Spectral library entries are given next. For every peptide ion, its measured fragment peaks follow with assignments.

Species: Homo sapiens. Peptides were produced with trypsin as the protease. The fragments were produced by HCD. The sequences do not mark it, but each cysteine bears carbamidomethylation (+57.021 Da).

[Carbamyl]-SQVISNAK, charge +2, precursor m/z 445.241
113.035;38
120.081;43
129.103;107 <y1-H2O>
130.062;25
130.087;64 <y1-NH3>
131.045;25 <b1>
141.102;22
146.064;33
147.113;131 <y1>
149.045;70
153.066;23
158.092;24
159.113;26
167.056;175
170.092;32
174.059;38
175.119;131
181.061;68
183.113;37
185.165;21
189.087;23
195.089;32
198.088;155
199.072;27
200.139;37 <y2-H2O>
201.124;30 <y2-NH3>
202.083;31
216.098;195
218.150;77 <y2>
221.129;97
223.064;26
225.043;58
241.093;266 <b2-H2O>
244.166;97
259.104;87 <b2>
270.145;23
271.176;73
273.119;34 <SNA internal>
297.156;33
315.167;91 <y3-NH3>
315.203;32
332.193;77 <y3>
341.018;81
342.997;48
358.172;56 <b3>
359.029;1000
386.204;32 <ISNA internal>
392.168;21
402.199;45 <y4-NH3>
410.177;35
419.225;362 <y4>
427.271;25
429.089;53
470.247;23
485.271;22
487.263;103
509.247;23
532.310;445 <y5>
588.312;31
631.378;376 <y6>
699.343;25
717.351;36
742.412;77 <y7-NH3>
769.348;41
Conf.: 0.99

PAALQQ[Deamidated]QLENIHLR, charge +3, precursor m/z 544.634
120.081;141
129.066;48
129.103;99
130.086;60
136.076;293
141.102;209 <a2>
147.113;114
162.091;57
169.097;233 <b2>
171.150;55
175.119;105 <y1>
199.108;120
207.113;888
227.103;293
228.134;48
235.108;292
240.098;49
240.135;216 <b3>
241.082;57
242.150;46
248.161;251
258.109;66
288.203;147 <y2>
325.224;74 <a4>
338.136;48
353.151;62
353.219;127 <b4>
356.146;699
361.246;113
390.169;53
398.171;116
425.263;251 <y3>
455.214;129
460.314;138
481.279;125 <b5>
495.225;50
519.209;137
538.343;88 <y4>
607.346;136
610.319;77 <b6>
618.296;49
624.269;66
627.347;47
630.381;105
652.391;251 <y5>
694.381;350
699.845;48
717.416;221
725.318;67
728.369;64
732.404;50 <y12++>
735.298;113
738.383;116 <b7>
745.392;65
753.310;367
763.414;69 <y6-H2O>
764.407;60 <y6-NH3>
781.417;1000
783.415;108
852.384;51
880.484;70
890.503;48
894.518;169 <y7>
1022.578;60 <y8>
Conf.: 0.90
Alternatives: PAALQ[Deamidated]QQLENIHLR 0.10

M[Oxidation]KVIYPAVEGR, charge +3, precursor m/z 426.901
101.071;20
102.055;20 <E immonium>
103.055;22
110.072;205
115.087;40
116.071;40
119.049;67
120.081;397
127.087;19
129.102;267
130.086;20
136.076;1000 <Y immonium>
138.055;24
141.102;91 <PA-CO internal>
143.118;51 <AV-CO internal>
147.112;25
158.092;106 <y1-NH3>
165.070;19
169.097;107 <PA internal>
171.113;19 <AV internal>
175.119;229 <y1>
177.102;20
181.097;21 <y3++>
201.123;25
207.112;21
212.140;50 <b2-CH4SO>
215.114;44 <y2-NH3>
221.103;20
232.140;241 <y2>
235.143;21
240.099;24
246.156;18
249.159;56
268.164;17 <PAV internal>
276.138;76 <b2>
283.143;46
311.208;17 <b3-CH4SO>
359.239;76
361.181;145 <y3>
369.250;19
375.205;111 <b3>
389.220;20
439.200;20
460.250;256 <y4>
472.258;22
474.268;40
488.290;87 <b4>
493.247;17
531.288;330 <y5>
532.298;46
538.269;53
571.320;141
585.343;50
587.351;56 <b5-CH4SO>
614.387;21
615.391;36
628.342;226 <y6>
651.352;49 <b5>
658.387;82
708.376;24
712.436;21
714.348;53
786.479;64
837.420;48
Conf.: 0.99

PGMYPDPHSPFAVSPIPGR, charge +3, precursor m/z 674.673
110.072;143 <H immonium>
120.082;128 <F immonium>
127.088;41 <a2>
129.103;96
130.087;35
133.087;30
136.076;50 <Y immonium>
155.083;385 <b2>
159.093;196
160.080;33
166.062;44
169.099;118
175.120;238 <y1>
187.088;43
201.125;32
207.126;30 <PH-CO internal>
213.089;45 <PD internal>
217.135;45 <PF-CO internal>
225.100;46 <HS internal>
235.085;40
235.121;1000 <PH internal>
243.112;37
245.131;29 <PF internal>
258.127;66 <a3>
267.117;43
286.124;369 <b3>
294.183;75
312.169;103 <y3-NH3>
316.169;37 <PFA internal>
318.148;75
322.154;84 <PHS internal>
329.195;227 <y3>
345.230;30
371.179;30
373.192;45
376.154;90 <YPD internal>
421.193;277 <a4>
446.277;117
449.190;176 <b4>
539.336;233 <y5>
561.303;37
571.401;42
626.367;311 <y6>
632.344;104
644.260;34
661.270;159 <b6>
718.368;33
725.438;116 <y7>
745.429;112
775.484;91
787.405;27
796.474;134 <y8>
816.461;90
943.537;39 <y9>
947.508;103
960.569;80
1040.594;488 <y10>
1109.626;165 <y11-H2O>
1110.614;91 <y11-NH3>
1115.600;38
1127.637;188 <y11>
1636.514;30
1779.550;28
1937.554;28
Conf.: 0.99

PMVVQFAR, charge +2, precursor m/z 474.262
110.072;84
112.088;17 <R-NH3 immonium>
120.081;162 <F immonium>
129.103;280
130.087;46
133.086;77
136.076;333
141.103;45
143.118;17
147.113;74
153.103;645
157.097;214
158.092;60 <y1-NH3>
159.092;18
169.134;54
173.129;57
175.119;471 <y1>
177.113;35
183.113;54
183.149;84
187.144;182
197.129;126
201.106;802 <a2>
201.124;304
203.103;19
203.122;39 <MV-CO internal>
211.144;36
215.139;59
228.135;74 <VQ internal>
229.100;658 <b2>
229.119;114
231.116;39 <MV internal>
246.156;39 <y2>
249.160;82
252.108;22
260.142;21
271.177;17
272.175;60
278.153;188
300.172;42 <a3>
312.178;63
327.205;41 <VVQ internal>
328.169;299 <b3>
336.136;23
376.199;59 <y3-NH3>
393.226;67 <y3>
439.244;24
444.236;54
457.255;85
504.261;45 <y4-NH3>
508.235;88
521.284;246 <y4>
557.321;40
620.352;589 <y5>
622.335;42
654.372;140
673.319;62
718.377;78
719.421;1000 <y6>
725.411;40
734.424;97
786.402;24
790.411;19
850.462;643 <y7>
Conf.: 0.99

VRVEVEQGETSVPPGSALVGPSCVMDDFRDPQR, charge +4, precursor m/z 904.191
102.055;32 <E immonium>
175.119;28 <y1>
187.072;48 <GE internal>
270.107;15
357.138;14
400.230;326 <y3>
409.718;17 <y6++>
420.730;17 <b7++>
484.288;29 <b4>
498.585;28
513.765;87 <b9++>
523.283;14
564.285;48 <b10++>
576.787;16
581.290;25
583.355;38 <b5>
589.794;166
598.801;116 <b11-H2O++>
607.804;34 <b11++>
622.354;40
639.327;28
648.333;75 <b12-H2O++>
712.401;56 <b6>
735.346;41 <y20+++>
736.016;25
762.356;27
767.698;1000 <y21+++>
796.389;38
796.893;102
811.851;34 <y13++>
812.361;38
818.430;53 <y6>
840.348;34
840.455;40 <b7>
840.866;63
869.494;30
889.897;43 <y15++>
890.911;32
897.467;41
933.447;29 <y7>
946.438;15 <y16++>
948.507;17
951.433;121
1026.525;68 <b9>
1053.987;41 <y19++>
1062.434;14
1102.514;140 <y20++>
1142.022;43 <y21-H2O++>
1142.538;83 <y21-NH3++>
1151.043;789 <y21++>
1196.591;119 <b11-H2O>
1197.580;80 <b11-NH3>
1201.569;15
1214.607;70 <b11>
1285.682;115 <a12>
1287.669;40
1295.631;30
1296.657;14 <b12-NH3>
1313.671;440 <b12>
1316.659;40
1368.606;16
1369.589;14
1483.662;24
1901.834;42
Conf.: 0.99